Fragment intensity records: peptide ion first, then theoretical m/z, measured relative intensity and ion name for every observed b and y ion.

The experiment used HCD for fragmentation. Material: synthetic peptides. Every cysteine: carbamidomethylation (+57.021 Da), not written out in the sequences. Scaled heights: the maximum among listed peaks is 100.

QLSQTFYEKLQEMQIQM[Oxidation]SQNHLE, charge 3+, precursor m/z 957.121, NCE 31
242.150  100 b(2)
874.372  60 y(7)
1002.431  52 y(8)
1115.515  46 y(9)
329.182  34 b(3)
398.203  32 y(3)
1243.574  29 y(10)
512.246  26 y(4)
813.895  11 b(13)²⁺
998.496  11 b(16)²⁺
1374.614  10 y(11)
558.288  9 b(5)
705.357  9 b(6)
622.290  8 y(10)²⁺
640.305  8 y(5)
261.145  7 y(2)
501.719  6 y(8)²⁺
148.060  5 y(1)

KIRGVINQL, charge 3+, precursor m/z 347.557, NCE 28
391.256  100 b(7)²⁺
334.234  85 b(6)²⁺
132.102  59 y(1)
277.692  53 b(5)²⁺
554.377  50 b(5)
667.461  48 b(6)
781.504  39 b(7)
455.285  17 b(8)²⁺
398.287  10 b(3)
228.158  2 b(4)²⁺
242.186  1 b(2)

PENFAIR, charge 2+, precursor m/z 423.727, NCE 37
749.394  100 y(6)
620.352  100 y(5)
175.119  87 y(1)
506.309  34 y(4)
227.103  33 b(2)
359.240  22 y(3)
288.203  14 y(2)
341.146  12 b(3)

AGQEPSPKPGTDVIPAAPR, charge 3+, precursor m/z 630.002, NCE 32
511.299  100 y(5)
751.920  40 y(15)²⁺
1093.600  33 y(11)
256.153  29 y(5)²⁺
257.124  24 b(3)
386.167  18 b(4)
659.878  16 y(13)²⁺
547.304  9 y(11)²⁺
414.246  9 y(4)
1264.617  9 b(13)
624.383  8 y(6)
129.066  7 b(2)
703.394  6 y(14)²⁺
1165.548  6 b(12)
723.451  5 y(7)
583.278  5 b(12)²⁺
816.441  5 y(16)²⁺
611.351  4 y(12)²⁺
343.209  4 y(3)
880.471  4 y(17)²⁺
632.812  3 b(13)²⁺
1377.701  3 b(14)
272.172  3 y(2)
996.547  2 y(10)
838.478  2 y(8)
175.119  2 y(1)
312.695  2 y(6)²⁺
795.400  1 b(8)
570.252  1 b(6)
939.526  1 y(9)
1318.748  1 y(13)
1221.695  1 y(12)
483.220  1 b(5)
908.981  1 y(18)²⁺

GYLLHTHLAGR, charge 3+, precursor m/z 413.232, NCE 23
509.301  100 y(9)²⁺
452.759  56 y(8)²⁺
396.217  42 y(7)²⁺
221.092  20 b(2)
654.368  10 y(6)
416.262  9 y(4)
334.176  9 b(3)
303.178  8 y(3)
411.716  5 b(7)²⁺
327.688  5 y(6)²⁺
553.320  5 y(5)
468.259  3 b(8)²⁺
175.119  3 y(1)
791.427  2 y(7)
584.319  2 b(5)
822.426  2 b(7)
208.634  1 y(4)²⁺

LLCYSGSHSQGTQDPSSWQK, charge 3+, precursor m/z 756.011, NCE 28
1020.429  100 y(18)²⁺
732.367  55 y(6)
940.414  50 y(17)²⁺
858.882  40 y(16)²⁺
227.175  27 b(2)
387.206  26 b(3)
1133.504  14 b(10)
1133.522  14 y(10)
847.394  13 y(7)
815.366  12 y(15)²⁺
859.876  11 b(16)²⁺
1076.971  9 y(19)²⁺
275.171  6 y(2)
366.687  5 y(6)²⁺
461.251  5 y(3)
147.113  5 y(1)
1348.613  5 y(12)
548.283  4 y(4)
975.453  4 y(8)
786.856  4 y(14)²⁺
635.315  2 y(5)
743.339  2 y(13)²⁺
488.230  1 y(8)²⁺

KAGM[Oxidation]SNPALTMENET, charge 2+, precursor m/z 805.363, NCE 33
886.445  100 b(9)
773.361  82 b(8)
605.271  60 b(6)
987.493  60 b(10)
494.250  40 b(10)²⁺
387.184  29 b(8)²⁺
120.066  28 y(1)
351.666  27 b(7)²⁺
1247.576  22 b(12)
1118.533  21 b(11)
443.726  20 b(9)²⁺
624.292  16 b(12)²⁺
363.151  13 y(3)
745.834  13 b(14)²⁺

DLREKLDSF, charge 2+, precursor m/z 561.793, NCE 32
504.280  100 y(8)²⁺
870.468  66 b(7)
435.738  64 b(7)²⁺
253.118  58 y(2)
166.086  58 y(1)
755.441  54 b(6)
479.254  50 b(8)²⁺
642.357  47 b(5)
378.224  25 b(6)²⁺
229.118  14 b(2)
385.219  9 b(3)
514.262  9 b(4)
957.500  7 b(8)
368.145  5 y(3)
894.468  5 y(7)

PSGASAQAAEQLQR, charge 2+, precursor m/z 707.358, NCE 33
815.437  100 y(7)
943.496  56 y(8)
1101.565  50 y(10)
175.119  44 y(1)
185.092  42 b(2)
1014.533  42 y(9)
744.400  39 y(6)
242.114  36 b(3)
313.151  34 b(4)
1229.623  34 y(12)
1316.655  30 y(13)
741.353  19 b(9)
673.363  16 y(5)
400.183  16 b(5)
1172.602  14 y(11)
544.320  12 y(4)
303.178  11 y(2)
471.220  11 b(6)
670.315  10 b(8)